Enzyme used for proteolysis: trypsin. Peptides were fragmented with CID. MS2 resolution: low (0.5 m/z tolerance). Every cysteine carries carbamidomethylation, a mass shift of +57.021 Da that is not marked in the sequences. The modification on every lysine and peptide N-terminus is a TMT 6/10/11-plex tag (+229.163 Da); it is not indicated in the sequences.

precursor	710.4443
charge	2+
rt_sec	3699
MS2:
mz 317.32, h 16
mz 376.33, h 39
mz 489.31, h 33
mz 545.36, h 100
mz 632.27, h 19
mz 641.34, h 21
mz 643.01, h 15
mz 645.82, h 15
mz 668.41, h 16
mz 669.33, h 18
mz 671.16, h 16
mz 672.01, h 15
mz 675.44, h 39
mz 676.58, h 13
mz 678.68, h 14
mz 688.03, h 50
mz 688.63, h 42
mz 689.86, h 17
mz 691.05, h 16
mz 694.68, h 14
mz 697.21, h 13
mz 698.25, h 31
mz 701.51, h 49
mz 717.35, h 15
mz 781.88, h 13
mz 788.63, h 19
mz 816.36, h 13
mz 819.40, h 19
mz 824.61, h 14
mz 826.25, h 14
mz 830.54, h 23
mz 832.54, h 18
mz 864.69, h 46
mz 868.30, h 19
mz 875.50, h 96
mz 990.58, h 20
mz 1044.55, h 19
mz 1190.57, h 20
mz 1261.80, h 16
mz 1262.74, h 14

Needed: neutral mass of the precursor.
Neutral mass = 2 × (m/z − 1.00728) = 1418.874 Da.

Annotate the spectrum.
y(1) 376.33, y(2) 489.31, y(4) 675.44, y(5) 788.63, y(6) 875.50, y(7) 990.58, b(1) 317.32, b(3) 545.36, b(4) 632.27, b(6) 832.54, b(8) 1044.55, prec-H2O²⁺ 701.51, y(4) M+1 676.58

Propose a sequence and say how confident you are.
SIDSLSVLK
Reliability: very high

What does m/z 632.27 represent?
At m/z 632.27 the ion is b(4), which denotes the first 4 residues (SIDS), charge 1+.

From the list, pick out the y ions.
y1, y2, y4, y5, y6 and y7.

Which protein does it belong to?
Spermatogenesis associated 13 (Spata13, E9Q3I3, Mus musculus), residues 226 to 234.

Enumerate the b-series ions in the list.
b1, b3, b4, b6 and b8.